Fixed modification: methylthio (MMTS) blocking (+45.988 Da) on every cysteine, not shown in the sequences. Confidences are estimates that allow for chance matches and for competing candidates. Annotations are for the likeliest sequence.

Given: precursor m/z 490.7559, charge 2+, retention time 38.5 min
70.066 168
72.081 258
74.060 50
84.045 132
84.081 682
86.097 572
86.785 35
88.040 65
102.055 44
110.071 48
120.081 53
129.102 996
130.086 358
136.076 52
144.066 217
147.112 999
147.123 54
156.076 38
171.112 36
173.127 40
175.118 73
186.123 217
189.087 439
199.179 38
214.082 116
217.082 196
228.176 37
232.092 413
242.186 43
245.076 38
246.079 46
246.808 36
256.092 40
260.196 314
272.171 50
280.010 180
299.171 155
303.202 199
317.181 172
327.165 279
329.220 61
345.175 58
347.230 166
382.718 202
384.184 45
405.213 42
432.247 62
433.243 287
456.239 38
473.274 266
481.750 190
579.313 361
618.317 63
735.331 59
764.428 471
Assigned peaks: y(1) (147.112), y(3) (303.202), y(4) (432.247), y(5) (579.313), y(7) (764.428), y(7) 2+ (382.718), y(8) 2+ (433.243), b(2) (217.082), b(7) (735.331), y(1)-H2O (129.102), y(1)-NH3 (130.086), b(3)-H2O (256.092), b(4)-H2O (384.184), a(1) (88.040), a(2) (189.087), precursor-H2O 2+ (481.750), int(GK) (186.123), int(KFE) (405.213), imm. V (72.081), imm. T (74.060), imm. E-H2O (84.045), imm. K-NH3 (84.081), imm. E (102.055), imm. F (120.081)
Interpretation: DTGKFEGVK, firm
Formula: C43H69N11O15
Calculated mass: 979.4975 Da
Precursor error: -0.2 ppm
Matched intensity: 62%
Bond coverage: 7 of 8
Taxon: Saccharomyces cerevisiae
Precursor neutral mass: 979.497 Da

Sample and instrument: Source species: Saccharomyces cerevisiae. Sample details: material: whole cell lysate, affinity pulldown eluate; medium: YPD; time: mid-exponential phase. The digesting enzyme was trypsin. The instrument in this experiment was Q Exactive.